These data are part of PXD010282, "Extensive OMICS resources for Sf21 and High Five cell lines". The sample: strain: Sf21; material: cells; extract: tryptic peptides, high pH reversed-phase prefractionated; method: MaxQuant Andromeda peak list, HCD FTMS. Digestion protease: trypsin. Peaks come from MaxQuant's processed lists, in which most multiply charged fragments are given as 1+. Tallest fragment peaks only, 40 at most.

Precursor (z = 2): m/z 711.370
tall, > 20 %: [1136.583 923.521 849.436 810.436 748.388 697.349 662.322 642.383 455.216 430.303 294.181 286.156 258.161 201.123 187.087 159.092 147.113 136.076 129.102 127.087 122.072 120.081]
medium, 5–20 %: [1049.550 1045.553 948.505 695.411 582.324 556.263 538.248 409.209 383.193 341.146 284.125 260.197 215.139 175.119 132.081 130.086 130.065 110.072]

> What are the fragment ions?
{"748.388": "y6+", "129.102": "y1-H2O+", "258.161": "a2+", "1136.583": "y10+", "286.156": "b2+", "849.436": "y7+", "455.216": "internal-PIED", "147.113": "y1+", "159.092": "imm. W", "294.181": "y2+", "120.081": "imm. F", "538.248": "y4+", "1049.550": "y9+", "130.086": "y1-NH3+", "409.209": "y3+", "948.505": "y8+"}

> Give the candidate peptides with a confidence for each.
VWSTVTPIEDFK
Probability: 99%

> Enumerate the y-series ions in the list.
y1, y2, y3, y4, y6, y7, y8, y9 and y10.

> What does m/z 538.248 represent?
m/z 538.248 is due to y4+, that is, the last 4 residues (EDFK), charge 1+.

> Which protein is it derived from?
NHL repeat-containing protein 2 (LOC118273320, A0A9R0DAD6, Spodoptera frugiperda), residues 40 to 51 (shared; other genes: 1).